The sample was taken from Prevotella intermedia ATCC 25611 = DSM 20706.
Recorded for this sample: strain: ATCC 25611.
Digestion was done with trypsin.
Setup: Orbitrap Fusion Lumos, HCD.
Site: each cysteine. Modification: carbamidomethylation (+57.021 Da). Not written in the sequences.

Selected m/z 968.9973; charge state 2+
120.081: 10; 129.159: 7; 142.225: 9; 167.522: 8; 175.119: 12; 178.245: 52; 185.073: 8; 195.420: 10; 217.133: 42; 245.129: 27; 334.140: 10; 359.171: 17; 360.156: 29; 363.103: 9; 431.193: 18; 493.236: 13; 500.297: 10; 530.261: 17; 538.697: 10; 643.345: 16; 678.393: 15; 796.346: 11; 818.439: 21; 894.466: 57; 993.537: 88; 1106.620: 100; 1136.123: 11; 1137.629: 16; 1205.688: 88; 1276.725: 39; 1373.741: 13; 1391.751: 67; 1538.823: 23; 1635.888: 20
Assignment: WDPFN(+0.98)AVIVSEYAGVLR - 0.99
Modifications: deamidation on N5 | From protein: DNA-directed RNA polymerase subunit beta' (rpoC, A0A2G9IHY2) | Protein positions: 1036-1052 | Organism: Prevotella intermedia | Observed mass: 1935.980 Da
Peak assignments:
1106.620,y10
993.537,y9
1205.688,y11
1391.751,y13
894.466,y8
217.133,internal PF-CO
1276.725,y12
360.156,internal DPF
245.129,internal PF
1538.823,y14
818.439,y15^2+
431.193,internal PFN(+0.98)A
530.261,internal PFN(+0.98)AV
643.345,internal PFN(+0.98)AVI
678.393,y6
1373.741,y13-H2O
175.119,y1
120.081,imm F
334.140,internal FN(+0.98)A